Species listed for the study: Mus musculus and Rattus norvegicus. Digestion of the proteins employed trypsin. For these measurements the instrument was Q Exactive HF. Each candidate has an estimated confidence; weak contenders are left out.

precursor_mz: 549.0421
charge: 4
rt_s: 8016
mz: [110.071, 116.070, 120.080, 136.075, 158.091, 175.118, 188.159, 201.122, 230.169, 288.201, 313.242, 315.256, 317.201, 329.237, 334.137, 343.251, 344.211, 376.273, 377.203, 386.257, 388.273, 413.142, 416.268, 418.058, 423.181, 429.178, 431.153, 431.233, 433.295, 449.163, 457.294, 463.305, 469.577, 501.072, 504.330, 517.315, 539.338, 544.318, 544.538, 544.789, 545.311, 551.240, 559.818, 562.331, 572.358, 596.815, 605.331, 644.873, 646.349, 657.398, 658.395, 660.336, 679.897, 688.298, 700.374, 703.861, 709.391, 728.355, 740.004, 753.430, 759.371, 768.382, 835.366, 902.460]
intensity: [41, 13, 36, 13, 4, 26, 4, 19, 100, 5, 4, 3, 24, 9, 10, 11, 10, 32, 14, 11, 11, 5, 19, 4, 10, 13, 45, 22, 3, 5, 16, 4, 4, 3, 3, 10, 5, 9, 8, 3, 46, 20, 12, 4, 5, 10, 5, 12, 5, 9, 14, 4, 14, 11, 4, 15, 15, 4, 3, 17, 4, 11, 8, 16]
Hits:
#1 (tmt)-SVELEDVK(tmt)FHQC(mmts)VR, 0.99
Calculated mass: 2192.1488 Da; Error: -4.3 ppm; Observed mass: 2192.139 Da
Matched peaks: imm. H (110.071), imm. F (120.080), y1-NH3 (158.091), y1 (175.118), whole tag (230.169), b1 (317.201), a2 (388.273), b2 (416.268), y3 (423.181), y8^3 (431.233), y9^3 (469.577), a3 (517.315), parent-H2O^4 (544.538), parent-NH3^4 (544.789), b3 (545.311), y4 (551.240), internal-DVK(tmt) (572.358), y7^2 (596.815), y8^2 (646.349), b4 (658.395), b8^2 (679.897), y5 (688.298), y9^2 (703.861), b9^2 (753.430), y10-H2O^2 (759.371), y10^2 (768.382), y6 (835.366), b6 (902.460)